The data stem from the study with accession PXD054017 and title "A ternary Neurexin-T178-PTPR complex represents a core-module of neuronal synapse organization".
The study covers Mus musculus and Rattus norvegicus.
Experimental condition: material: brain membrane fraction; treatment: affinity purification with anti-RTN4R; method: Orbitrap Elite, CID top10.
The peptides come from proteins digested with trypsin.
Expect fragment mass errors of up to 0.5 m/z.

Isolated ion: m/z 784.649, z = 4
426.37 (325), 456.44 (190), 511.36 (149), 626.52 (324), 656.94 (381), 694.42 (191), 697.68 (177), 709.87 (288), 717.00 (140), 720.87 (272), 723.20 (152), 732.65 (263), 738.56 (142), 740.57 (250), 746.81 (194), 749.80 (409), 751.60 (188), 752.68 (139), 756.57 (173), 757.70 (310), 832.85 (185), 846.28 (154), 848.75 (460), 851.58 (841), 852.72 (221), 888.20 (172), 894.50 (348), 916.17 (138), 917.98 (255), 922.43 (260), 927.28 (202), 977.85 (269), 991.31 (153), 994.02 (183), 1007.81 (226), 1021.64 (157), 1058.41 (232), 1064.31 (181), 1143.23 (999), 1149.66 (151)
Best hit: H(cam)GSGSGGPDLVQYQPQHGPGLSAPQGLAPLR (25%); or (cam)-HGSGSGGPDLVQYQPQHGPGLSAPQGLAPLR (10%)
Localization is not certain.
Precursor neutral mass: 3134.567 Da
Annotated peaks, assuming the first: y8++ = 426.37 | y4 = 456.44 | b11++ = 511.36 | y6 = 626.52 | b13++ = 656.94 | b8 = 694.42 | b21+++ = 709.87 | b14++ = 720.87 | y17++ = 848.75 | y8 = 851.58 | y8 iso1 = 852.72 | b27+++ or a10 = 894.50 | b28+++ = 917.98 | b10 or y9 = 922.43 | y19++ = 994.02 | b20++ = 1007.81 | b11 = 1021.64 | y20++ = 1058.41 | b21++ = 1064.31 | b23++ = 1143.23 | b12 = 1149.66